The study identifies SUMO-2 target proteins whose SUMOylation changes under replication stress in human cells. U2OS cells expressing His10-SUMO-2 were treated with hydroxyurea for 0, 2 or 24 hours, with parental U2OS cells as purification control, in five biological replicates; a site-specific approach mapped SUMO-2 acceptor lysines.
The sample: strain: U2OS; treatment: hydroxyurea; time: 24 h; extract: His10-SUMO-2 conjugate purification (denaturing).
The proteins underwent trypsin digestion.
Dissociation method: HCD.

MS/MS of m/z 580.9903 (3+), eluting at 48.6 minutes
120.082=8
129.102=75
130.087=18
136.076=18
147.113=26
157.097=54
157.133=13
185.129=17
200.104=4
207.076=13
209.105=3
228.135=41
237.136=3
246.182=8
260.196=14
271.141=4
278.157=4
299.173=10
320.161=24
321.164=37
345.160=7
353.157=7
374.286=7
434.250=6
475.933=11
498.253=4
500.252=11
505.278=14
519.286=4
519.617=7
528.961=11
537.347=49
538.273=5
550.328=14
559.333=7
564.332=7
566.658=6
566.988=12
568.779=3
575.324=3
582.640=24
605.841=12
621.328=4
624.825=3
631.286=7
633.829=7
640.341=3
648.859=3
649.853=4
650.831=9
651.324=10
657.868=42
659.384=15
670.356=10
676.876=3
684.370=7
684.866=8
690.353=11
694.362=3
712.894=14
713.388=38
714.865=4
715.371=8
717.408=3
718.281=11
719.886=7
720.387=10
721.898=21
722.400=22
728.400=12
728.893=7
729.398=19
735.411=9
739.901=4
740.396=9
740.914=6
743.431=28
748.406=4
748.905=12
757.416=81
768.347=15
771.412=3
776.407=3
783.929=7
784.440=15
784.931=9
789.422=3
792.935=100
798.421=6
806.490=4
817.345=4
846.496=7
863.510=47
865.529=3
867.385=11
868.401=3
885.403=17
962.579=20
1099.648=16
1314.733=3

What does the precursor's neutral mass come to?
Neutral mass: 1739.949 Da; formula: (m/z − 1.00728) × 3.

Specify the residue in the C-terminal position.
Lysine (K)

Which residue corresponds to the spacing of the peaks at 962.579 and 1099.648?
Observed difference: 137.069. Matching residue: histidine (H). Residue mass: 137.059.

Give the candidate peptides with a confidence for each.
(+43.01)-LAAQSQHVGFARSVVK
Est. probability: 0.99
Close rivals: -

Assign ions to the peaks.
y15^2 = 792.935 | y14^2 = 757.416 | a1 = 129.102 | b1 = 157.097 | y8 = 863.510 | y12^2 = 657.868 | b2 = 228.135 | y13-NH3^2 = 713.388 | y1 = 147.113 | y13^2+i = 722.400 | y13^2 = 721.898 | y9 = 962.579 | y1-NH3 = 130.087 | y10 = 1099.648 | y13-H2O^2 = 712.894 | y10^2 = 550.328 | y14^3 = 505.278 | y14-NH3^2 = 748.905 | y11-NH3^2 = 605.841 | y15^3 = 528.961 | b3 = 299.173 | Imm-F = 120.082 | y2 = 246.182 | y15-H2O^2 = 783.929 | internal SQH = 353.157 | y7 = 806.490 | internal AAQ = 271.141 | internal AQ = 200.104 | y12 = 1314.733 | internal HV = 237.136 | y12-H2O^2 = 648.859 | b11-NH3^2 = 568.779